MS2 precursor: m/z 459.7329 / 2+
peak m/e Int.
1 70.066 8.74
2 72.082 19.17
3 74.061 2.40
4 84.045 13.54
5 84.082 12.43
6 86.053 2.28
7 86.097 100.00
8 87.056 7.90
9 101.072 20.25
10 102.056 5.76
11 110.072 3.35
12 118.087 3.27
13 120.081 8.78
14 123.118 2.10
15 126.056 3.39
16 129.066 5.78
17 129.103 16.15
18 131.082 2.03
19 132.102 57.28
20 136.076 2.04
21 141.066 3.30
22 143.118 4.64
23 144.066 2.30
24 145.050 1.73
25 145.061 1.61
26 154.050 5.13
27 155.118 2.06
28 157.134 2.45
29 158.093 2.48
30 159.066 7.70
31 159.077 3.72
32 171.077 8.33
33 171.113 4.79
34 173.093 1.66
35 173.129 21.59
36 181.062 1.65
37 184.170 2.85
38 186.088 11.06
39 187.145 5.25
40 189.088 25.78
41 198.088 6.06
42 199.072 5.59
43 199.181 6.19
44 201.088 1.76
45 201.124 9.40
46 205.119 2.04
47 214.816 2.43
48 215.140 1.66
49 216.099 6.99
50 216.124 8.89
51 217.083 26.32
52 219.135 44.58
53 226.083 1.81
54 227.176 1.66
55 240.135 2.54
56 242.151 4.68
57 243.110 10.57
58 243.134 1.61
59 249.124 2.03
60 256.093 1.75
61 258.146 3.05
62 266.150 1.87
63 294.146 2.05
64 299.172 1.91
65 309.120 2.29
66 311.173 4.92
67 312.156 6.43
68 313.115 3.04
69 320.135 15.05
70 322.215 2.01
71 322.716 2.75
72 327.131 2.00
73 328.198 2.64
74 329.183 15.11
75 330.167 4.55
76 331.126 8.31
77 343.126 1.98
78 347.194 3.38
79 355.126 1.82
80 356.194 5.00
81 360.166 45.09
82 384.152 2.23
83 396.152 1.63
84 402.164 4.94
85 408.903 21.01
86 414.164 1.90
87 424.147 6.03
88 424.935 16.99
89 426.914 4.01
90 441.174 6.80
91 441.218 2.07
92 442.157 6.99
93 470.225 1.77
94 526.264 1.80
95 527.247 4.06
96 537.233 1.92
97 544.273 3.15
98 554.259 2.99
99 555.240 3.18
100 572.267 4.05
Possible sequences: {"SENAGIQSL": "98%"}
Monoisotopic mass: 917.4454 Da
Species: Homo sapiens
Neutral mass: 917.451 Da
Residues the ladder does not order: S1-E2, G5-I6
Identified fragments: 84.045 (immonium E-H2O) | 86.097 (immonium L/I) | 87.056 (immonium N) | 101.072 (immonium Q) | 102.056 (immonium E) | 129.066 (AG internal) | 132.102 (y1) | 143.118 (GI-CO internal) | 158.093 (NA-CO internal) | 171.113 (GI internal) | 186.088 (NA internal) | 189.088 (a2) | 198.088 (QS-H2O internal) | 199.072 (b2-H2O) | 201.124 (y2-H2O) | 216.099 (QS internal) | 217.083 (b2) | 219.135 (y2) | 242.151 (IQ internal) | 243.110 (NAG internal) | 299.172 (GIQ internal) | 313.115 (b3-H2O) | 329.183 (y3-H2O) | 330.167 (y3-NH3) | 331.126 (b3) | 347.194 (y3) | 356.194 (NAGI internal) | 384.152 (b4-H2O) | 402.164 (b4) | 441.174 (b5-H2O) | 442.157 (b5-NH3) | 544.273 (a6) | 554.259 (b6-H2O) | 555.240 (b6-NH3) | 572.267 (b6)

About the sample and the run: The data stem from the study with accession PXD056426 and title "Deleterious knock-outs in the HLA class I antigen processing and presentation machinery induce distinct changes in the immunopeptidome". Sample origin: Homo sapiens. Conditions of this sample: strain: HAP1; material: cultured cells; extract: HLA class I immunopeptides (W6/32 immunoprecipitation). Peptides analyzed as is, no protease digest. These are HCD spectra acquired on Q Exactive HF.